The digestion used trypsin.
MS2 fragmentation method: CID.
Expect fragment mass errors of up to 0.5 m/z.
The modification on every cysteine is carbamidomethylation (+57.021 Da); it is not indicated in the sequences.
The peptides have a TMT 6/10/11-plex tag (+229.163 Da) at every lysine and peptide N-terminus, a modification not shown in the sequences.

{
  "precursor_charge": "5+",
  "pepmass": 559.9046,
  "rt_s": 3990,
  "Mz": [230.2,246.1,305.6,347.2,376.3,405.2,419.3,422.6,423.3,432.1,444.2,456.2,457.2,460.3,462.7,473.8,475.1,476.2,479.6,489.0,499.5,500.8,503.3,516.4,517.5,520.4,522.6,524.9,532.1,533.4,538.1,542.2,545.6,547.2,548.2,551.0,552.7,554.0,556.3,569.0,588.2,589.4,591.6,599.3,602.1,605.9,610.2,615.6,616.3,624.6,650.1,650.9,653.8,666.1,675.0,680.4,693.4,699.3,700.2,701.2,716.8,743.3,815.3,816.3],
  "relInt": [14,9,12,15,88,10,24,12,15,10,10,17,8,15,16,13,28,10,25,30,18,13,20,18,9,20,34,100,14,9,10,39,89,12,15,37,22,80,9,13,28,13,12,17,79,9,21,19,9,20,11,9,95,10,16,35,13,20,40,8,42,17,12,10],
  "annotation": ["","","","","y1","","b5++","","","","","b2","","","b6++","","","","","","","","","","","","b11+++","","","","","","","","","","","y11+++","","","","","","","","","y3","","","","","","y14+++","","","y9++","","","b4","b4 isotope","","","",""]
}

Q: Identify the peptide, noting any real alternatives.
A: ILPFHSVIYHEDDINYPHK
Estimated confidence: 99%

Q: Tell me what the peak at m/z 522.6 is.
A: The peak at m/z 522.6 is the ion b11+++, which here means the first 11 residues (ILPFHSVIYHE), charge 3+.

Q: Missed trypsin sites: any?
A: It has none.